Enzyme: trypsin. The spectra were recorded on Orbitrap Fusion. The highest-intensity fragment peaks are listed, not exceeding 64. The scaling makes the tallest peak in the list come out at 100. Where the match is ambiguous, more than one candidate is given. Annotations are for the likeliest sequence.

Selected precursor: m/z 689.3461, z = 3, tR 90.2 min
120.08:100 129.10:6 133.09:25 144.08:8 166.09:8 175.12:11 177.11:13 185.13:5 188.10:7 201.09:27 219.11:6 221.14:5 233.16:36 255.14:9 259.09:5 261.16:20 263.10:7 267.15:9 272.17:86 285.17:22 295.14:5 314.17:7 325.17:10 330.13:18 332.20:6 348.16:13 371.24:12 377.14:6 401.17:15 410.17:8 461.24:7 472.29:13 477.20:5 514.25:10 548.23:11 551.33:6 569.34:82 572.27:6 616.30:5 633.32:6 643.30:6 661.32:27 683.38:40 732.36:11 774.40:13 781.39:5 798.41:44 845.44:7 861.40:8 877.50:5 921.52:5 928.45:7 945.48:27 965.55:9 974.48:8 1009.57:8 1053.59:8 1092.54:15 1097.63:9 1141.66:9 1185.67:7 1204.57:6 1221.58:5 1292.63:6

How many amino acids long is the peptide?
The peptide has 18 residues.

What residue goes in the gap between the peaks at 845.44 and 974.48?
Gap: 129.04 | Match: glutamate (E) | Residue mass: 129.04

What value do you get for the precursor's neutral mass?
2065.016 Da, found by subtracting 1.00728 from the m/z and multiplying the difference by 3.

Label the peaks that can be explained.
175.12 -> y1 | 272.17 -> y2 | 371.24 -> y3 | 472.29 -> y4 | 569.34 -> y5 | 285.17 -> y5 2+ | 683.38 -> y6 | 798.41 -> y7 | 945.48 -> y8 | 1092.54 -> y9 | 1221.58 -> y10 | 1292.63 -> y11 | 261.16 -> b2 | 332.20 -> b3 | 461.24 -> b4 | 661.32 -> b6 | 774.40 -> b7 | 845.44 -> b8 | 974.48 -> b9 | 255.14 -> y2-NH3 | 551.33 -> y5-H2O | 781.39 -> y7-NH3 | 928.45 -> y8-NH3 | 1204.57 -> y10-NH3 | 572.27 -> b5-H2O | 643.30 -> b6-H2O | 233.16 -> a2 | 633.32 -> a6 | 185.13 -> int AI | 201.09 -> int AE | 219.11 -> int FA | 259.09 -> int EE | 263.10 -> int FD | 267.15 -> int FF-CO | 295.14 -> int FF | 314.17 -> int EAI | 330.13 -> int AEE | 348.16 -> int FAE | 377.14 -> int FDN | 401.17 -> int AEEA | 410.17 -> int FFD | 477.20 -> int FAEE | 120.08 -> imm(F)

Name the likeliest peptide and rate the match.
IFAEEAIAEFFDNPTVPR
Match confidence: 0.99

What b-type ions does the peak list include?
b2, b3, b4, b6, b7, b8 and b9.

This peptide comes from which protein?
ATP synthase delta chain, chloroplastic (LOC123145464, A0A3B6QKZ9), residues 98 to 115 (shared; other genes: 2).

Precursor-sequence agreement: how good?
The calculated m/z comes out at 689.3458, for an error of +0.4 ppm.